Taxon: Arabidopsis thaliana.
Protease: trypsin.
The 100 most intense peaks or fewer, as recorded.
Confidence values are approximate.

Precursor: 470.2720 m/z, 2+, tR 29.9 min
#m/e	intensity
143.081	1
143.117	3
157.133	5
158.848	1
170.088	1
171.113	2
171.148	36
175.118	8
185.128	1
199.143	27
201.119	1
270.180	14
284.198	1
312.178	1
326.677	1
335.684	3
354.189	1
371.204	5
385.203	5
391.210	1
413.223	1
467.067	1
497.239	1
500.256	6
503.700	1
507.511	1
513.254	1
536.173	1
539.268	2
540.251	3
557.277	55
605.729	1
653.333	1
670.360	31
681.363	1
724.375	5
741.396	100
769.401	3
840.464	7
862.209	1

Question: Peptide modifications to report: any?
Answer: No, none.

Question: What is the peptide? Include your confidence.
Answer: VVALGSTHR [99%]

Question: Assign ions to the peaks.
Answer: internal VA-CO 143.12, internal AL-CO 157.13, internal VA 171.11, a2 171.15, y1 175.12, internal AL 185.13, b2 199.14, b3 270.18, internal VAL 284.20, y2 312.18, y6-H2O^2 326.68, y6^2 335.68, y7^2 371.20, y3 413.22, y4 500.26, y5-H2O 539.27, y5-NH3 540.25, y5 557.28, y6-NH3 653.33, y6 670.36, y7-NH3 724.38, y7 741.40, y8 840.46

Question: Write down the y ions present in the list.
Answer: y1, y2, y3, y4, y5, y6, y7 and y8.